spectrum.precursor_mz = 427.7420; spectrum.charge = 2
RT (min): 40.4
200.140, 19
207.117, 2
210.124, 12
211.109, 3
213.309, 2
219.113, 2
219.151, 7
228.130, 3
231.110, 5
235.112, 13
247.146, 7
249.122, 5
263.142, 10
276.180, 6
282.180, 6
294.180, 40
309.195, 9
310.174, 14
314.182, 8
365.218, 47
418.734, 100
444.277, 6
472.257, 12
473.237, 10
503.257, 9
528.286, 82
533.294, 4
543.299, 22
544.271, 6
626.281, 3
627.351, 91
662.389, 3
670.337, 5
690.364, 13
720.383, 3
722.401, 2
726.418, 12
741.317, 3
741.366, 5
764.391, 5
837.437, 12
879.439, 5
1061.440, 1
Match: QVVYAFK, high, 99%
Mods: none; Chemical formula: C42H63N9O10; Theoretical neutral mass: 853.4698 Da; Error: -0.4 ppm; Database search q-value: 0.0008; Precursor neutral mass: 853.469 Da
Fragment annotation: 200.140 a2, 210.124 b2-H2O, 211.109 b2-NH3, 219.113 int(AF), 228.130 b2, 294.180 y2, 309.195 b3-H2O, 310.174 b3-NH3, 314.182 y5++, 365.218 y3, 418.734 parent-H2O++, 472.257 b4-H2O, 473.237 b4-NH3, 528.286 y4, 543.299 b5-H2O, 544.271 b5-NH3, 627.351 y5, 690.364 b6-H2O, 726.418 y6

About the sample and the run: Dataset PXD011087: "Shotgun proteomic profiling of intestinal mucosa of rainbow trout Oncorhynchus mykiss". Organism: Oncorhynchus mykiss. Sample details: material: posterior intestinal mucosa; treatment: Yersinia ruckeri biotype 1 (CSF007-82) bath exposure; time: 3 days post exposure; extract: FASP tryptic digest. Proteolytic enzyme: trypsin. The instrument used was TripleTOF 5600.